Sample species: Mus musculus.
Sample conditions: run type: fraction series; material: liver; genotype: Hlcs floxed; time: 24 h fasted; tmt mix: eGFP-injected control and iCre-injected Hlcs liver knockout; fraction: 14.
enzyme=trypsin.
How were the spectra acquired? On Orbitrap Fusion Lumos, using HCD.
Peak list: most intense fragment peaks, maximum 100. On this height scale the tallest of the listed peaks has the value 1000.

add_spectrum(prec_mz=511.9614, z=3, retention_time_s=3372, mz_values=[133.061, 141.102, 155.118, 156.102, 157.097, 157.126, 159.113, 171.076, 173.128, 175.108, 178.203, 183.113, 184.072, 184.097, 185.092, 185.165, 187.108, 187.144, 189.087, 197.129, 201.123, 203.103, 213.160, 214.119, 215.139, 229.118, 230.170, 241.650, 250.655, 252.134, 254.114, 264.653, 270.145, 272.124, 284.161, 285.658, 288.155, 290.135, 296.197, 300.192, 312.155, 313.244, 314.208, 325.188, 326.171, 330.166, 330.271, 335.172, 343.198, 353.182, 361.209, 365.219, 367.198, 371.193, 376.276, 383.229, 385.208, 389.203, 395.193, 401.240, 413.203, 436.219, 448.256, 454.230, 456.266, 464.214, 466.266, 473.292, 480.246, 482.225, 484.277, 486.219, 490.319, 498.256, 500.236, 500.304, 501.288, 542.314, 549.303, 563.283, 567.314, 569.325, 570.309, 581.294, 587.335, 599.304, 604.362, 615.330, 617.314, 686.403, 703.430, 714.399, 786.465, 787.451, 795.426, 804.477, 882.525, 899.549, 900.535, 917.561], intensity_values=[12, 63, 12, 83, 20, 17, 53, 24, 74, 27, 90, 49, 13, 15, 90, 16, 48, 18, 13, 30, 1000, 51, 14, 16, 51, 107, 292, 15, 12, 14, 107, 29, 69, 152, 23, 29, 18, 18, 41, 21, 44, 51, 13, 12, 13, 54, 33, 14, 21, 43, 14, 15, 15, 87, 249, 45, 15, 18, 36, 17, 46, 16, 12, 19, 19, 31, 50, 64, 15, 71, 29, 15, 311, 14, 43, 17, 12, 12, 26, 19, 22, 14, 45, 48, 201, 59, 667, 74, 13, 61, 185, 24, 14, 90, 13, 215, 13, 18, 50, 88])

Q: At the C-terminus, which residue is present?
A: Lysine, i.e. K.

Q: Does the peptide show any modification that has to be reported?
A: Yes. Reportable: a TMT 6/10/11-plex tag on K12.

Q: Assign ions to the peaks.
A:
| m/z | ion |
|---|---|
| 376.28 | y1 +K[+229.1629] |
| 490.32 | y2 +N |
| 604.36 | y3 +N |
| 703.43 | y4 +V |
| 804.48 | y5 +T |
| 917.56 | y6 +L |
| 229.12 | b2 +DI |
| 330.17 | b3 +T |
| 617.31 | b6 +TSV |
| 473.29 | y2-NH3 |
| 587.34 | y3-NH3 |
| 686.40 | y4-NH3 |
| 786.47 | y5-H2O |
| 787.45 | y5-NH3 |
| 899.55 | y6-H2O |
| 900.54 | y6-NH3 |
| 500.30 | y7-NH3++ |
| 312.16 | b3-H2O |
| 413.20 | b4-H2O |
| 500.24 | b5-H2O |
| 599.30 | b6-H2O |
| 201.12 | a2 |
| 159.11 | int. SV-CO |
| 171.08 | int. TS-H2O |
| 175.11 | int. TT-CO |
| 185.09 | int. TT-H2O |
| 185.17 | int. VL-CO |
| 187.11 | int. SV |
| 187.14 | int. IT-CO |
| 189.09 | int. TS |
| 197.13 | int. IT-H2O |
| 203.10 | int. TT |
| 213.16 | int. VL |
| 214.12 | int. VN |
| 215.14 | int. IT |
| 270.15 | int. TSV-H2O |
| 272.12 | int. TTS-H2O |
| 288.16 | int. TSV |
| 290.14 | int. TTS |
| 296.20 | int. VLT-H2O |
| 300.19 | int. SVL |
| 314.21 | int. VLT |
| 389.20 | int. TTSV |
| 401.24 | int. TSVL |
| 230.17 | whole tag |

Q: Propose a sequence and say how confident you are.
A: {"DITTSVLTVNNK[+229.1629]": "secure"}

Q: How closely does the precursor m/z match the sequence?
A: The error is +0.7 ppm relative to the theoretical m/z of 511.9610.

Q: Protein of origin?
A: Glycine N-methyltransferase (Gnmt, Q9QXF8), residues 202 to 213.